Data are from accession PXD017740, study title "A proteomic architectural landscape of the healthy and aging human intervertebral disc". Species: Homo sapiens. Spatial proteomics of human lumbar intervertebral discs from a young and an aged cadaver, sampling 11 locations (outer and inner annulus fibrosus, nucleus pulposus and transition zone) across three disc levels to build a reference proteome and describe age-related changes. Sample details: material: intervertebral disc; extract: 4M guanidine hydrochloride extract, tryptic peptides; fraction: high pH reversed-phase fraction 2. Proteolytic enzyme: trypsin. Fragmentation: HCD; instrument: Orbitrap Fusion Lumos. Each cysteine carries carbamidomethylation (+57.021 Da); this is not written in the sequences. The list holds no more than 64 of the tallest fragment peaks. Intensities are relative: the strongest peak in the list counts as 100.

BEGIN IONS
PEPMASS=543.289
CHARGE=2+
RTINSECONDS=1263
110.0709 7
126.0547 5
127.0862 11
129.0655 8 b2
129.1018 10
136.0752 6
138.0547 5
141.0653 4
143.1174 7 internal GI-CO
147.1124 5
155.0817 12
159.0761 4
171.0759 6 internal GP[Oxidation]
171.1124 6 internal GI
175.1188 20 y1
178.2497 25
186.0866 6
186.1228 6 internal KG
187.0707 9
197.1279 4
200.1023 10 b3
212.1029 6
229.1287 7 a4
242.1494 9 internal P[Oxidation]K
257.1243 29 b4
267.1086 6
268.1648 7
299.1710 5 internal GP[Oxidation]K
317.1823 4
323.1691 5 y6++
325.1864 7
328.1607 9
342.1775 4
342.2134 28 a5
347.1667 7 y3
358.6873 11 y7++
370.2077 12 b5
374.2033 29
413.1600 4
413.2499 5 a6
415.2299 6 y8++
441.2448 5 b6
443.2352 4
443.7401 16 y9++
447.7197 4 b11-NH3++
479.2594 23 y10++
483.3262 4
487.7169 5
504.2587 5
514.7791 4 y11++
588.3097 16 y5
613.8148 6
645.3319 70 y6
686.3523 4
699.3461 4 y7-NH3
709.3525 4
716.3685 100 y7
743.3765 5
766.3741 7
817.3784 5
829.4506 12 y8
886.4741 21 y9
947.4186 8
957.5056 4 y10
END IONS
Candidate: GAAGIAGP[Oxidation]KGDR
Reliability: 75%
Neutral mass: 1084.563 Da